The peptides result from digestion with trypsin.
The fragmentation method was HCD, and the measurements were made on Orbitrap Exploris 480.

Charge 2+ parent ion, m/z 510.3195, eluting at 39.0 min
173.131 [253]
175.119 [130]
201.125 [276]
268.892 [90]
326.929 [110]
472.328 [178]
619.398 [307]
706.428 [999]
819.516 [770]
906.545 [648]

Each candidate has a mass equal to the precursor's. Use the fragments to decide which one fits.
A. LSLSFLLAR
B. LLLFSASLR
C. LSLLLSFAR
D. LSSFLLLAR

A

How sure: 0.99
Peak annotations:
706.428  y6
819.516  y7
906.545  y8
619.398  y5
201.125  b2
173.131  a2
472.328  y4
175.119  y1